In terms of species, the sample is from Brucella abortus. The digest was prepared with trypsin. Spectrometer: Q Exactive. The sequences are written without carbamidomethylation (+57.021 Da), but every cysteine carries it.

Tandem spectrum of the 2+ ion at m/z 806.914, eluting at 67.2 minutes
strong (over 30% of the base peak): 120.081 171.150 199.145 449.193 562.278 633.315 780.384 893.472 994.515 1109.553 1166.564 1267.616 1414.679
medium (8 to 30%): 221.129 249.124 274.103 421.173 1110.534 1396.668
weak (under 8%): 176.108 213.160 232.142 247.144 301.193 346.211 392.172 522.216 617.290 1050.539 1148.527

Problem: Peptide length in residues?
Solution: Residues: 15.

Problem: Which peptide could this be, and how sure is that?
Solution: VVFTGDTLFALGCGR (confidence 0.99)

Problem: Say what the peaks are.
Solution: 120.08 immonium F; 171.15 a(2); 199.15 b(2); 221.13 int(FT-CO); 232.14 y(2); 247.14 int(VF); 249.12 int(FT); 274.10 int(TGD); 346.21 b(3); 392.17 y(3); 421.17 int(FTGD); 449.19 y(4); 562.28 y(5); 633.32 y(6); 780.38 y(7); 893.47 y(8); 994.52 y(9); 1109.55 y(10); 1166.56 y(11); 1267.62 y(12); 1396.67 y(13)-H2O; 1414.68 y(13)